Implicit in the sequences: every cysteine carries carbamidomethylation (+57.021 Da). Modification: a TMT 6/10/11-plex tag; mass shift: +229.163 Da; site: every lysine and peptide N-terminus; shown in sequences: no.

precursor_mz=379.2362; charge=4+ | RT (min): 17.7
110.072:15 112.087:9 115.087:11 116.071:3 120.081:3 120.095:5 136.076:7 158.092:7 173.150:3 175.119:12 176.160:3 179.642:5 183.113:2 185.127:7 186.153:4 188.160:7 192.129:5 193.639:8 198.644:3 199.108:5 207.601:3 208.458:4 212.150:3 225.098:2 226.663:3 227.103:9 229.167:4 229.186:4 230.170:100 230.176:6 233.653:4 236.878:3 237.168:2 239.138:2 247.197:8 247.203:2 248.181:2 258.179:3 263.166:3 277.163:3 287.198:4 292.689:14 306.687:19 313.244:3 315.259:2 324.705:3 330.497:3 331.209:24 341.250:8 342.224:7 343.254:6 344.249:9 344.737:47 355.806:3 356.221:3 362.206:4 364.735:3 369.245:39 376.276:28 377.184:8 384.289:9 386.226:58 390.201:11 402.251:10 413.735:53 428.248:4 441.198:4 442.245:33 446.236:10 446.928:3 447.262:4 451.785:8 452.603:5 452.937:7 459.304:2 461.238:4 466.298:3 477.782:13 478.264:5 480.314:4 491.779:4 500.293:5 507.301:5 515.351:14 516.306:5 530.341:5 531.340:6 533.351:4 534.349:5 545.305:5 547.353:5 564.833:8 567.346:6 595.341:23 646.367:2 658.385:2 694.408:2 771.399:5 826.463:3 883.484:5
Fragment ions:
| m/z | ion |
|---|---|
| 112.087 | immonium R-NH3 |
| 193.639 | b1^2 |
| 230.170 | intact tag |
| 233.653 | b2-NH3^2 |
| 258.179 | y2-NH3^2 |
| 306.687 | b3^2 |
| 344.737 | y4^2 |
| 356.221 | b4^2 |
| 376.276 | y1 |
| 402.251 | y5^2 |
| 413.735 | b5^2 |
| 441.198 | PEVD internal |
| 442.245 | b6^2 |
| 451.785 | y6^2 |
| 466.298 | b2-NH3 |
| 491.779 | b7^2 |
| 507.301 | y7-H2O^2 |
| 515.351 | y2-NH3 |
| 516.306 | y7^2 |
| 564.833 | y8^2 |
| 595.341 | b3-NH3 |
| 694.408 | b4-NH3 |
| 826.463 | b5 |
| 883.484 | b6 |
Putative peptide: RPEVDGVRK
Confidence: very strong
Modifications: only the fixed ones; Calculated mass: 1512.9142 Da; Precursor error: +1.0 ppm; Cleavages seen: 8 of 8

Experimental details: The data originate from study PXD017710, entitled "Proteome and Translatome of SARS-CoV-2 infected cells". In terms of species, the sample is from Homo sapiens. Sample conditions: run type: fraction series; material: cells; fraction: 4. The proteins underwent trypsin digestion. MS instrument: Q Exactive HF | fragmentation: HCD.